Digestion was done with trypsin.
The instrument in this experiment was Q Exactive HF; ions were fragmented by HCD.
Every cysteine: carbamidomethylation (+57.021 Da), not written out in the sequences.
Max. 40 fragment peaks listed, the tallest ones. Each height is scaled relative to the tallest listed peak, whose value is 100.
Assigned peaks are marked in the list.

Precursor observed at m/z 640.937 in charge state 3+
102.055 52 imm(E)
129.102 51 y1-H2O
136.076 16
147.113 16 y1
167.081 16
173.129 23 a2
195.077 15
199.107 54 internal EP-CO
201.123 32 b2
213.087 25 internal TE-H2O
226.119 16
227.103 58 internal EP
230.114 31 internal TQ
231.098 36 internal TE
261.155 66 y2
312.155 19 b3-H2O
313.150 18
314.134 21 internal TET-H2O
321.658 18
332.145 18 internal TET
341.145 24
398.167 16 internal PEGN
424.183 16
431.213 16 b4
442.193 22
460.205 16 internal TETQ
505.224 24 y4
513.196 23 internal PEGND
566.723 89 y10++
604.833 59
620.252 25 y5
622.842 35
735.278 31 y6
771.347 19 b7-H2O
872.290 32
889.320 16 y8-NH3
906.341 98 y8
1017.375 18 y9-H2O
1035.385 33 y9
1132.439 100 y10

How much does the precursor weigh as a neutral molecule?
First m/z − 1.00728, then × 3: 1919.789 Da.

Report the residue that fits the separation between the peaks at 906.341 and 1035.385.
The gap comes to 129.044. The residue that fits is glutamate (E), residue mass 129.043.

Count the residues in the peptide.
Number of residues: 17.

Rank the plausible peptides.
  VTETQTEPEGNDDEDNK, 99%

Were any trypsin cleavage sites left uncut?
There are none.

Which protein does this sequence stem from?
Probable zinc metalloprotease EGY2, chloroplastic (EGY2, Q9FFK3, Arabidopsis thaliana), residues 65 to 81 (other genes whose proteins hold it: 3).

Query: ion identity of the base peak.
The signal at m/z 1132.439 corresponds to y10, namely the last 10 residues (PEGNDDEDNK), charge 1+.

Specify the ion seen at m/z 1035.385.
Ion y9 is the peak at m/z 1035.385: the last 9 residues (EGNDDEDNK), charge 1+.